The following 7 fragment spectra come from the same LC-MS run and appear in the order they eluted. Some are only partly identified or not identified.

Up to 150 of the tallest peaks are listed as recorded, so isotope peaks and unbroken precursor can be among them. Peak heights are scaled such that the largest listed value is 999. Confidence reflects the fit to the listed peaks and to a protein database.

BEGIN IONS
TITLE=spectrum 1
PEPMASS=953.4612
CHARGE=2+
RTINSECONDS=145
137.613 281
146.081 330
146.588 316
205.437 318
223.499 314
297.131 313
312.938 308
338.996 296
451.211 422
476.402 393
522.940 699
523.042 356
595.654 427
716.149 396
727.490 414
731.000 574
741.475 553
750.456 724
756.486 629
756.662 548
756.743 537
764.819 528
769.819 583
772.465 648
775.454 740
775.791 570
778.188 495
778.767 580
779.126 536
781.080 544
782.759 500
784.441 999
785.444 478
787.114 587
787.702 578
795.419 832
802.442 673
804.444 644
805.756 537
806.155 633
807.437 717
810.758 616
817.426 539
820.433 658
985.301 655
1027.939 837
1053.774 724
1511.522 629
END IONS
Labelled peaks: none made
First choice: unidentified

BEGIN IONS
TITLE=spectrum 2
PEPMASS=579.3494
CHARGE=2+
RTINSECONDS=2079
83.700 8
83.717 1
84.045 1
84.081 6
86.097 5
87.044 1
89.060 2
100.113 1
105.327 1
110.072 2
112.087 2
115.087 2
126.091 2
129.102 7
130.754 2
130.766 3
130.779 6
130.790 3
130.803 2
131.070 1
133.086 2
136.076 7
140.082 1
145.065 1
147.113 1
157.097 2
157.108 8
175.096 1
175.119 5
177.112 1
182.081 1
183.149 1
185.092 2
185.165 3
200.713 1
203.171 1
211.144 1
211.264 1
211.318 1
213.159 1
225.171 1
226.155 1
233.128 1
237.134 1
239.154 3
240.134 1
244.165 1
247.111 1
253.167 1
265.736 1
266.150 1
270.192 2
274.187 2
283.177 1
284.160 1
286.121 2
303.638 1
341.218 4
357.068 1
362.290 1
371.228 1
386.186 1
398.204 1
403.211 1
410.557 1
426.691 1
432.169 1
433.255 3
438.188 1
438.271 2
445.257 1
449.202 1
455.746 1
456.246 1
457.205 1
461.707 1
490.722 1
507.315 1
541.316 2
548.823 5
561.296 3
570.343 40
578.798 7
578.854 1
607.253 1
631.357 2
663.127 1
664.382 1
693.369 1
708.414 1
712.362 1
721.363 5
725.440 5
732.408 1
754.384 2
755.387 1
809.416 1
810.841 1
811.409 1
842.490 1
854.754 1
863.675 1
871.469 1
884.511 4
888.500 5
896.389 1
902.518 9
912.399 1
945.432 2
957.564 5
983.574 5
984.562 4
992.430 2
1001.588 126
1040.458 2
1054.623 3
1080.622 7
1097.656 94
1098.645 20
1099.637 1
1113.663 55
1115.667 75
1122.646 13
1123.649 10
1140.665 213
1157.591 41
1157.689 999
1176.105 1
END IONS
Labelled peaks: y1 +R = 175.119 | y2 +V = 274.187 | y6 = 725.440 | y7 +Y = 888.500 | y8 +L = 1001.588 | b2 +RL = 270.192 | b3 +Y = 433.255 | b5 +PT = 631.357 | b7 +PR = 884.511 | b8 +V = 983.574 | y1-H2O = 157.108 | y6-NH3 = 708.414 | y7-NH3 = 871.469 | y8-NH3 = 984.562 | b2-NH3 = 253.167 | precursor-H2O++ = 570.343 | precursor = 1157.689 | immonium L/I = 86.097 | immonium R-NH3 = 112.087 | immonium Y = 136.076
First choice: RLYPTPRVR
Match confidence: 60%

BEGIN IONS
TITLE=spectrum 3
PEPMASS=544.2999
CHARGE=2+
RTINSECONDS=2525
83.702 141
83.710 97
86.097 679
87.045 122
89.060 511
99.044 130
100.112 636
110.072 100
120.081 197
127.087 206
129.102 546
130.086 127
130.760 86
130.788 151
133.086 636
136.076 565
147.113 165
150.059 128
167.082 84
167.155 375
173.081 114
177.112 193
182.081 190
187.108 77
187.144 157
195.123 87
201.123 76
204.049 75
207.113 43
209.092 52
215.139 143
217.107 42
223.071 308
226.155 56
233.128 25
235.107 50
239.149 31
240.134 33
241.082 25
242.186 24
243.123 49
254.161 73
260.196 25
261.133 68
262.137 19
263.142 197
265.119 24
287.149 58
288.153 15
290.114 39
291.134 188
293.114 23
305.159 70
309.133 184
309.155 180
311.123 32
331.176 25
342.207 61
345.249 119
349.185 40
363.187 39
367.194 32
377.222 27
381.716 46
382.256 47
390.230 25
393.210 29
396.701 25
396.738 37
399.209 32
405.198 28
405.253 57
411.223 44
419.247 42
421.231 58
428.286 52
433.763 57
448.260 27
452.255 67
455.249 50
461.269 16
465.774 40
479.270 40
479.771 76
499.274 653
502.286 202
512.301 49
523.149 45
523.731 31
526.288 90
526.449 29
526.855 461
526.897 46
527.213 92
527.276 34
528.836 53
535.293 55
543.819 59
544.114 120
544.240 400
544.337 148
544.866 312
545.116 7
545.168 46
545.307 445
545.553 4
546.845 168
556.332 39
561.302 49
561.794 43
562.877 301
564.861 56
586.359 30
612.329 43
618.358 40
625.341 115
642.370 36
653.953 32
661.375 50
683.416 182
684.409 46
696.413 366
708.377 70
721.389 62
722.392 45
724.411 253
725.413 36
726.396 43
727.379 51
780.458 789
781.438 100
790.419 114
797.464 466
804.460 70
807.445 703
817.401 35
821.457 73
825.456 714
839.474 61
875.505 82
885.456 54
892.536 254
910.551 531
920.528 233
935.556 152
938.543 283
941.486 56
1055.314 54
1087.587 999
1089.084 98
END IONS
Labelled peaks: y1 +M = 150.059 | y2 +I = 263.142 | b2 +RP = 254.161 | b3 +K = 382.256 | b5 +EN = 625.341 | b6 +V = 724.411 | b7 +T = 825.456 | b8 +I = 938.543 | b7-H2O = 807.445 | b8-H2O = 920.528 | a6 = 696.413 | a7 = 797.464 | a8 = 910.551 | precursor-H2O++ = 535.293 | precursor = 1087.587 | immonium L/I = 86.097 | b6 isotope = 725.413
First choice: RPKENVTIM
Match confidence: 98%
PTMs: none | Calculated monoisotopic mass: 1086.5856 Da | Mass error: -0.3 ppm | Bonds covered: 6 of 8 | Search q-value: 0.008 | Source protein: T-lymphocyte surface antigen Ly-9 (LY9, Q9HBG7)

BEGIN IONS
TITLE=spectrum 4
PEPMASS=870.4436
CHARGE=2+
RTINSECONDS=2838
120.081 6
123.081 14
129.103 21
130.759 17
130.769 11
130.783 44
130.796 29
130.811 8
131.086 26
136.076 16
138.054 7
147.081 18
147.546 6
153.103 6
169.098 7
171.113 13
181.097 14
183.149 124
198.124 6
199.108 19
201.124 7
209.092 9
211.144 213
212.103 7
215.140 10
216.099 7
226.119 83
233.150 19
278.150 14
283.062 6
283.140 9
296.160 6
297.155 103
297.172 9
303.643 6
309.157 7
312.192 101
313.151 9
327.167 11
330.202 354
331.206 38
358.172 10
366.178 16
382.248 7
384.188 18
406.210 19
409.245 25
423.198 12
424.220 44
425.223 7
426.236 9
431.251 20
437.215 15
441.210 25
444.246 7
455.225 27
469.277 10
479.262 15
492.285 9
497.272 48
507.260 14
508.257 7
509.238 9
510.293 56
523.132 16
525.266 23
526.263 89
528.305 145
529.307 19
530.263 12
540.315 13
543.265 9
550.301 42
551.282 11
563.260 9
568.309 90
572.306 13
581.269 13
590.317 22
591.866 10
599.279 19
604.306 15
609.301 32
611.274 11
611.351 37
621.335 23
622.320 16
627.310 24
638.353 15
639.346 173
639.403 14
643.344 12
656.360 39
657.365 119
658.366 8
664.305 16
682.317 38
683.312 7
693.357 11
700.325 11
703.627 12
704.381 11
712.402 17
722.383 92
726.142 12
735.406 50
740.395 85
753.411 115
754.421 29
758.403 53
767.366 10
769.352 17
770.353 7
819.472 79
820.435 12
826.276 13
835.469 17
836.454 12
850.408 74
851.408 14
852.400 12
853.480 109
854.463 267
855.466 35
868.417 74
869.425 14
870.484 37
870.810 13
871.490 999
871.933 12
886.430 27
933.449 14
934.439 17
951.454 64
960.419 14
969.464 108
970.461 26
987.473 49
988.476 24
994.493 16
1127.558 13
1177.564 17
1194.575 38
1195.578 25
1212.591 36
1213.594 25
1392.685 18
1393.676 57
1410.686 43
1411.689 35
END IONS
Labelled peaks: y2 +LT = 233.150 | y3 +P = 330.202 | y4 +T = 431.251 | y5 +P = 528.305 | y6 +Q = 656.360 | y7 +P = 753.411 | y8 +T = 854.463 | b3 +ASG = 216.099 | b4 +P = 313.151 | b5 +Q = 441.210 | b7 +GT = 599.279 | b8 +T = 700.325 | b10 +SV = 886.430 | b11 +T = 987.473 | b13 +PQ = 1212.591 | b15 +PT = 1410.686 | y2-H2O = 215.140 | y3-H2O = 312.192 | y5-H2O = 510.293 | y6-H2O = 638.353 | y7-H2O = 735.406 | y8-H2O = 836.454 | b5-H2O = 423.198 | b7-H2O = 581.269 | b8-H2O = 682.317 | b9-H2O = 769.352 | b10-H2O = 868.417 | b11-H2O = 969.464 | b13-H2O = 1194.575 | b15-H2O = 1392.685 | b15-NH3 = 1393.676 | internal TP-CO = 171.113 | internal TP-H2O = 181.097 | internal PL-CO = 183.149 | internal PQ-CO = 198.124 | internal TP = 199.108 | internal VT = 201.124 | internal PL = 211.144 | internal PQ = 226.119 | internal PTP-H2O = 278.150 | internal GPQ = 283.140 | internal PTP = 296.160 | internal TPQ-H2O = 309.157 | internal TPQ = 327.167 | internal PQGT = 384.188 | internal PTPL = 409.245 | internal TPQP = 424.220 | internal VTPQ = 426.236 | y3 isotope = 331.206 | internal TPQP isotope = 425.223 | y5 isotope = 529.307 | y7 isotope = 754.421 | b9-H2O isotope = 770.353 | y8 isotope = 855.466 | b10-H2O isotope = 869.425 | b11-H2O isotope = 970.461 | b11 isotope = 988.476 | b13-H2O isotope = 1195.578 | b13 isotope = 1213.594 | b15 isotope = 1411.689
First choice: ASGPQGTTSVTPQPTPLT
Match confidence: 99%
PTMs: none | Calculated monoisotopic mass: 1738.8737 Da | Mass error: -0.6 ppm | Bonds covered: 12 of 17 | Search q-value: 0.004 | Source protein: G protein-regulated inducer of neurite outgrowth 3 (GPRIN3, Q6ZVF9)

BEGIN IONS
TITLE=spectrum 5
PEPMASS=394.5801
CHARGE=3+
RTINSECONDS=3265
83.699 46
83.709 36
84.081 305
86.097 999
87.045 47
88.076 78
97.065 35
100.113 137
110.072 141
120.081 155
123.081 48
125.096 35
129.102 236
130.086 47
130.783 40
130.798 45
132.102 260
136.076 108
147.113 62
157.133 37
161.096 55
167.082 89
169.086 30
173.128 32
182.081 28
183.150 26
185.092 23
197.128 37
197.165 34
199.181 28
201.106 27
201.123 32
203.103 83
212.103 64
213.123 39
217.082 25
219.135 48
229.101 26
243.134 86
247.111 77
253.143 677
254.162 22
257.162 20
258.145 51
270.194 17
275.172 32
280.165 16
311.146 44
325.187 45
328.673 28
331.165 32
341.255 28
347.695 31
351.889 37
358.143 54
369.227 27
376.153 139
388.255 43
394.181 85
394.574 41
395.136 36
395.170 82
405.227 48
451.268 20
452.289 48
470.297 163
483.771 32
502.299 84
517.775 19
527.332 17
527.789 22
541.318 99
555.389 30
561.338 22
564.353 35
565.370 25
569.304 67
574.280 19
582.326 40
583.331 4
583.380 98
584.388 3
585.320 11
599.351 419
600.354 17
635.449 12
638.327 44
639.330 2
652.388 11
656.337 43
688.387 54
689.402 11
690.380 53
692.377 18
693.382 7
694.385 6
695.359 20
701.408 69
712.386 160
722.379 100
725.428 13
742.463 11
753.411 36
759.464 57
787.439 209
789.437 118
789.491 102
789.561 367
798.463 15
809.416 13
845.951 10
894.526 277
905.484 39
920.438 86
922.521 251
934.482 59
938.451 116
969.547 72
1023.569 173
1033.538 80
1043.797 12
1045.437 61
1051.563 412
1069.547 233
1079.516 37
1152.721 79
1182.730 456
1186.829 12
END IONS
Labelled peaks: y1 +K = 147.113 | y2 +Q = 275.172 | y3 +I = 388.255 | y4 +N = 502.299 | y5 +P = 599.351 | b3 +KVI = 341.255 | b4 +E = 470.297 | b5 +L = 583.380 | y1-H2O = 129.102 | y1-NH3 = 130.086 | y2-H2O = 257.162 | y2-NH3 = 258.145 | y5-NH3 = 582.326 | b4-H2O = 452.289 | b5-H2O = 565.370 | a5 = 555.389 | internal LPN = 325.187 | immonium K-NH3 = 84.081 | immonium L/I = 86.097 | y5-NH3 isotope = 583.331 | b5 isotope = 584.388 | y5 isotope = 600.354
First choice: KVIELPNIQK
Match confidence: 99%
PTMs: none | Calculated monoisotopic mass: 1180.7180 Da | Mass error: +0.4 ppm | Bonds covered: 7 of 9 | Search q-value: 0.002 | Source protein: Ubiquitin carboxyl-terminal hydrolase 11 (USP11, P51784)

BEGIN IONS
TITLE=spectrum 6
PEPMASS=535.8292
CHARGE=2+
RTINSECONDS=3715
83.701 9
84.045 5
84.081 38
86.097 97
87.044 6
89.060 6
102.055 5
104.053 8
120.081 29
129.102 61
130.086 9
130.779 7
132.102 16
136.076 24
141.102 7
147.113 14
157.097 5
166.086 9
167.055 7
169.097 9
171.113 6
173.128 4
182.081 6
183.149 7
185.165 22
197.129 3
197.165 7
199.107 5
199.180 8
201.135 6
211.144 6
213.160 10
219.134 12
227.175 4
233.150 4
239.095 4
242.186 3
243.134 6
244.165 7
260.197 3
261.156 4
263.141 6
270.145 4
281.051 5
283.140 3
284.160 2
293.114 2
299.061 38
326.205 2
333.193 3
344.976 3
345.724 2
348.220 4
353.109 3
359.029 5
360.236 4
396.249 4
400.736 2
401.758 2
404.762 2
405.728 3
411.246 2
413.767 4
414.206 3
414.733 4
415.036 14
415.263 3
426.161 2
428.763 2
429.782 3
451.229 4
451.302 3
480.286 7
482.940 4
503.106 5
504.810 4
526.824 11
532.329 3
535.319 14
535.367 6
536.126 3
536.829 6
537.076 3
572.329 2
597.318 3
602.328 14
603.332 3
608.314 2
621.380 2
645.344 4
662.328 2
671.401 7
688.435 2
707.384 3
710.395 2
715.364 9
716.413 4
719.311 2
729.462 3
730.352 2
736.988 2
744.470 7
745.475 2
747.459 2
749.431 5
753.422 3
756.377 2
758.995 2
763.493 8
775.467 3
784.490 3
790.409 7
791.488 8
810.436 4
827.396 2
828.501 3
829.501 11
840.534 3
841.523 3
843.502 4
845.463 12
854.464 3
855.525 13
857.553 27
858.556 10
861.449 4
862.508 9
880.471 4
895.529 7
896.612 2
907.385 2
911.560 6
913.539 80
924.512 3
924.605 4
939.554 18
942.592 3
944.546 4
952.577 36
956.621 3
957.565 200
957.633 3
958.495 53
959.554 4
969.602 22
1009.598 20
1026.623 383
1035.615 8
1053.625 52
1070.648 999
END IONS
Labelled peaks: y1 +L = 132.102 | y2 +M = 263.141 | y4 +RI = 532.329 | y5 +R = 688.435 | y8 +PAI = 969.602 | b2 +TP = 199.107 | b3 +A = 270.145 | b6++ +IRR = 348.220 | b7++ +I = 404.762 | b8 +M = 939.554 | y5-NH3 = 671.401 | y6-NH3 = 784.490 | y7-NH3 = 855.525 | y8-NH3 = 952.577 | b7-NH3 = 791.488 | b7-NH3++ = 396.249 | a2 = 171.113 | a8 = 911.560 | precursor-H2O++ = 526.824 | precursor = 1070.648 | immonium L/I = 86.097 | immonium M = 104.053
First choice: TPAIRRIML
Match confidence: 90%
PTMs: none | Calculated monoisotopic mass: 1069.6430 Da | Mass error: +0.8 ppm | Bonds covered: 8 of 8 | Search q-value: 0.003 | Source protein: Vascular endothelial growth factor receptor 3 (FLT4, P35916)

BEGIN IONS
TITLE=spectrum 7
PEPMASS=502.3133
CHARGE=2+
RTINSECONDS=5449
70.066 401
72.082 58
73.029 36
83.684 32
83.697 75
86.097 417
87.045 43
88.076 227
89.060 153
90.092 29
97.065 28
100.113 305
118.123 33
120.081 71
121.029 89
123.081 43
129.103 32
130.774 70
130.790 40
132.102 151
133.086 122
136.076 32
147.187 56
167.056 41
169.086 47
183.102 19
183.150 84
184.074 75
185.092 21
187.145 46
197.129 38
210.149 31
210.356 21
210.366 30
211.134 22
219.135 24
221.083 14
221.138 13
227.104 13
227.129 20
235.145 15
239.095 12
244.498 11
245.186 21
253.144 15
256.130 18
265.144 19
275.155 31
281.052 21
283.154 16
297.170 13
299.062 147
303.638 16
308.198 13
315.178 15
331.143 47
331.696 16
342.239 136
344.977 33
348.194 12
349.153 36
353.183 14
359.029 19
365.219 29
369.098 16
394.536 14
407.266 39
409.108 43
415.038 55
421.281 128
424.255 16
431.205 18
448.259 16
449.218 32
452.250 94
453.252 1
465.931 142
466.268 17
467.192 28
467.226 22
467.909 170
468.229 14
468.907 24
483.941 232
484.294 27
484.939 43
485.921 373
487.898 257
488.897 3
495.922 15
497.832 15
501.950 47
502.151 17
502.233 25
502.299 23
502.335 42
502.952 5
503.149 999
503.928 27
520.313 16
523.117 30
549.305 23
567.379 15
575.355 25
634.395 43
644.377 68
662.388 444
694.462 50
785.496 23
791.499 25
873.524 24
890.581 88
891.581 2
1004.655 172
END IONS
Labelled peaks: y1 +L = 132.102 | y2 +L = 245.186 | y3 +P = 342.239 | b2 +SP = 185.092 | b3 +A = 256.130 | b4 +P = 353.183 | b5 +V = 452.250 | b6 +P = 549.305 | b7 +L = 662.388 | b7-H2O = 644.377 | a5 = 424.255 | a7 = 634.395 | internal PLP = 308.198 | internal PAPV = 365.219 | internal PVPL = 407.266 | internal PLPL = 421.281 | internal PAPVPL = 575.355 | immonium P = 70.066 | immonium V = 72.082 | immonium L/I = 86.097 | b5 isotope = 453.252
First choice: SPAPVPLPLL
Match confidence: 99%
PTMs: none | Calculated monoisotopic mass: 1002.6114 Da | Mass error: +0.7 ppm | Bonds covered: 8 of 9 | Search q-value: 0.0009 | Source protein: Transcription initiation factor TFIID subunit 3 (TAF3, Q5VWG9)

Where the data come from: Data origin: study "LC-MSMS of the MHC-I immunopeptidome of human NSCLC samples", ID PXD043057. Source organism: Homo sapiens. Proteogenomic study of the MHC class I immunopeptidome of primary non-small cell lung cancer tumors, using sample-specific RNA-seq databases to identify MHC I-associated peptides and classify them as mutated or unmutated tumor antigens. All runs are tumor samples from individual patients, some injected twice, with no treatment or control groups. Sample conditions: material: lung tumor tissue; clinical group: non-small cell lung carcinoma; extract: MHC class I immunoprecipitation (W6/32), eluted peptides. A protease was not used on the sample before the peptides were measured. MS used: orbitrap.